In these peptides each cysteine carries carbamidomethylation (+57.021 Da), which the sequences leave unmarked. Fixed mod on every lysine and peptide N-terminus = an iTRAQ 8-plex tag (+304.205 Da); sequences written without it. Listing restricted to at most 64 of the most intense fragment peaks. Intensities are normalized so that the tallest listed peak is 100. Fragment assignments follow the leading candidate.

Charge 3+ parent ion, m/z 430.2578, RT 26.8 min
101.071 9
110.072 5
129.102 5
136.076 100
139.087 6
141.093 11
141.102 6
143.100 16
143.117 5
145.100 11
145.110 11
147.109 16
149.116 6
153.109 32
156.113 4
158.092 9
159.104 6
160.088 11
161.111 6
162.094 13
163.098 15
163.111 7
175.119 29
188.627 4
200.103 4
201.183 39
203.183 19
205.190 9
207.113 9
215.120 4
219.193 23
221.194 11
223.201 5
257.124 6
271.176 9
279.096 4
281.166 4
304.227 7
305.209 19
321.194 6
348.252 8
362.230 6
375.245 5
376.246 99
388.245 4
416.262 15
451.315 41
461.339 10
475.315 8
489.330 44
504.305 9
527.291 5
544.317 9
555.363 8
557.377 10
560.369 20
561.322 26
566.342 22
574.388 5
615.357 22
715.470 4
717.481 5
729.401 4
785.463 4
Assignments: 376.246 is b1, 175.119 is y1, 561.322 is b3, 615.357 is y6, 416.262 is y4, 504.305 is b2, 544.317 is y5, 101.071 is Q immonium, 271.176 is y2-NH3, 158.092 is y1-NH3, 348.252 is a1, 257.124 is internal-AQG, 527.291 is y5-NH3, 785.463 is y8
Candidates:
  AQGIAQGAIR - firm, 99%
Modified residues: only the fixed ones | Molecular formula: C48[13C]7H97N18[15N]O16 | Monoisotopic mass: 1287.7566 Da | Mass error: -3.9 ppm | Backbone bonds with an ion: 7 of 9 | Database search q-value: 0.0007 | Protein match: Laminin subunit beta-2 (LAMB2, P55268) | Protein's organism: Homo sapiens

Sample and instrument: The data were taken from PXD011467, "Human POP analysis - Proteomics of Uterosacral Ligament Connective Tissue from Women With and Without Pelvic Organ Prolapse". The sample originates from Homo sapiens. The study looks for proteins that differ in uterosacral ligament connective tissue between women with pelvic organ prolapse and control women. Tissue from four prolapse patients and four controls was labelled with iTRAQ, and the labelled samples were pooled and analysed together; candidates were checked by western blot. Sample details: material: uterosacral ligament connective tissue. Proteins were digested with trypsin. The instrument in this experiment was Q Exactive.